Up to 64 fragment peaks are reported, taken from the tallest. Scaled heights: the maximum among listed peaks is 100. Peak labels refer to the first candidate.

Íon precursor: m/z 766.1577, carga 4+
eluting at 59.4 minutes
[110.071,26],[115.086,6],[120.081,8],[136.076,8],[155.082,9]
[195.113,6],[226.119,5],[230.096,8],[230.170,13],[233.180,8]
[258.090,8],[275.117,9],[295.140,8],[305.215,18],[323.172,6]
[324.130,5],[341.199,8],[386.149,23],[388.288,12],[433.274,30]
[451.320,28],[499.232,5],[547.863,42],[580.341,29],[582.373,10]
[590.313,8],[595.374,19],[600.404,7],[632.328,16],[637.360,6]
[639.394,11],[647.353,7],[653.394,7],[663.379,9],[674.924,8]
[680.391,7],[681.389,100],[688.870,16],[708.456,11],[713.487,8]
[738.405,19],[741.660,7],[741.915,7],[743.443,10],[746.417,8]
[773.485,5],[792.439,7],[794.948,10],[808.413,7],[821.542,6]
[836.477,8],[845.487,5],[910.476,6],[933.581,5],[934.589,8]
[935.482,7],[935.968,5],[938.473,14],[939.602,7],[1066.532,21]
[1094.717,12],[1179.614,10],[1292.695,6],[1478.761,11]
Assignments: imm. H (110.071) | imm. F (120.081) | internal PC[Carbamidomethyl]-CO (230.096) | internal PC[Carbamidomethyl] (258.090) | intact tag (305.215) | internal ADH (324.130) | internal PC[Carbamidomethyl]Q (386.149) | b1 (433.274) | y1 (451.320) | internal PC[Carbamidomethyl]QL (499.232) | y4²⁺ (547.863) | b2 (580.341) | y5-H3PO4²⁺ (582.373) | y6-H3PO4²⁺ (639.394) | a3 (653.394) | b3-H2O (663.379) | b3 (681.389) | precursor-H3PO4⁴⁺ (741.660) | precursor-H3PO4⁴⁺ M+1 (741.915) | y8-H3PO4²⁺ (743.443) | y8²⁺ (792.439) | b11²⁺ (808.413) | y10-H3PO4²⁺ (836.477) | a5 (910.476) | b5 (938.473) | b6 (1066.532) | y4 (1094.717) | b7 (1179.614) | b8 (1292.695) | b10 (1478.761)
Best candidate: [TMTpro]-QFTPC[Carbamidomethyl]QLLADHANS[Phospho]PNK[TMTpro]K[TMTpro] - 0.99
Molecular formula: C113[13C]21H217N30[15N]6O40PS
Backbone bonds with an ion: 11 of 17
Protein's organism: Homo sapiens
Precursor neutral mass: 3060.602 Da
Order not shown by the fragments: P4-C5, A9-D10, A12-S14, P15-K17

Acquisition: Sample: Homo sapiens. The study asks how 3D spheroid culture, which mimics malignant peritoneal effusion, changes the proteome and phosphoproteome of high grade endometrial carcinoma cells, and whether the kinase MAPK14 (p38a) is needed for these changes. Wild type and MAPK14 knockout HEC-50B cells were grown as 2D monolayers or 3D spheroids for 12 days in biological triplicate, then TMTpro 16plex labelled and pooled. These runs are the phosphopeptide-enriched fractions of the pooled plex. Experimental condition: strain: HEC-50B; material: cells; time: 12 days culture; extract: phosphopeptides (Fe-NTA enrichment); mixed conditions: wild type and MAPK14 knockout, 2D monolayer and 3D spheroid; fraction: 2. The proteins had been digested by trypsin. Spectra were recorded on Orbitrap Exploris 480 using HCD fragmentation.